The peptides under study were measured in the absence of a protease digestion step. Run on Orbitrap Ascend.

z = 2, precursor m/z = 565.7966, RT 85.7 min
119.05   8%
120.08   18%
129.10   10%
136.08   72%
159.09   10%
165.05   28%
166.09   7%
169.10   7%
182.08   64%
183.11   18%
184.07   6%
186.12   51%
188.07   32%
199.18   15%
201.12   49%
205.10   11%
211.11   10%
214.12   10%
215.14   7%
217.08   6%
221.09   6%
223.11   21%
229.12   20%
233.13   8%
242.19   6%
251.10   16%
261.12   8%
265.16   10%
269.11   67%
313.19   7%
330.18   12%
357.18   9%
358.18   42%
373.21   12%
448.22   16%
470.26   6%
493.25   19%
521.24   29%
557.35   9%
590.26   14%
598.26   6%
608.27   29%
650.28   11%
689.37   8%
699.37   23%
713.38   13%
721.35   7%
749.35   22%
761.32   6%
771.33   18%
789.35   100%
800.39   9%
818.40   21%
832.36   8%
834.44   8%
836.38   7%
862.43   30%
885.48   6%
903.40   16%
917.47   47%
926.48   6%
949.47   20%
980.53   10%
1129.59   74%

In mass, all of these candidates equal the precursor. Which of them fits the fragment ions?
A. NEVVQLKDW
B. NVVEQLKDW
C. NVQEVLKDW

Option B: NVVEQLKDW. Matching b and y ions: 4 for A, 7 for B and 5 for C.

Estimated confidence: almost certain
Fragment matches:
imm W	159.09
a2+	186.12
y1+	205.10
b2+	214.12
b3+	313.19
y3+	448.22
y5+	689.37
y6-H2O+	800.39
y6+	818.40
y7+	917.47
Probably co-isolated: EVIPPYYSY, charge 2, m/z 565.77; its peaks: y1+ 182.08, b2+ 229.12, y2+ 269.11, b6+ 699.37, y6+ 789.35, b7+ 862.43, b8+ 949.47